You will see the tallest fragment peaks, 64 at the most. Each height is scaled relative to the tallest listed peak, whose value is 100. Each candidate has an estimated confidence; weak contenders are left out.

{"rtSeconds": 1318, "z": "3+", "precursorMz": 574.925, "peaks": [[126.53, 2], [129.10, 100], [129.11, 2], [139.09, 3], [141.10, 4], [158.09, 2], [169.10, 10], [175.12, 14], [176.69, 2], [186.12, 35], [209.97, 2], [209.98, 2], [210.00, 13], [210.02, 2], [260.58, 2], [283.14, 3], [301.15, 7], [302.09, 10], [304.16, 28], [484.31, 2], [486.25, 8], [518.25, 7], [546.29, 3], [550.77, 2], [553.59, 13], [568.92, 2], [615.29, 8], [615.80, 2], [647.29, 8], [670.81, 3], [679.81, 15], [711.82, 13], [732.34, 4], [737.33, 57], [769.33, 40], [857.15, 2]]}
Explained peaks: y12-CH4SO^2 (737.33), y12^2 (769.33), b2 (186.12), y2 (304.16), y11-CH4SO^2 (679.81), y1 (175.12), y11^2 (711.82), precursor-CH4SO^3 (553.59), b2-NH3 (169.10), y8-CH4SO^2 (486.25), y10-CH4SO^2 (615.29), y10^2 (647.29), y8^2 (518.25), b3 (301.15), y6 (732.34), y4 (546.29), b3-H2O (283.14), Imm-R (129.11), y1-NH3 (158.09), precursor-H2O^3 (568.92)
Possible peptides:
1. GKDEEEM(+15.99)RGEIEER (99%)
Elemental formula: C67H111N21O30S
Calculated mass: 1721.7526 Da
Share of listed intensity explained: 65%
Bond coverage: 8 of 13
Organism: Arabidopsis thaliana
Precursor neutral mass: 1721.753 Da

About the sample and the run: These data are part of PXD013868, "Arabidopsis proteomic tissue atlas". organism=Arabidopsis thaliana. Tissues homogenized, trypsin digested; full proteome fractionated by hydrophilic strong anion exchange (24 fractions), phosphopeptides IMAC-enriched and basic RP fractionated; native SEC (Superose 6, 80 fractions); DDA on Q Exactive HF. Protease: trypsin. Instrument: Q Exactive HF (fragmentation by HCD).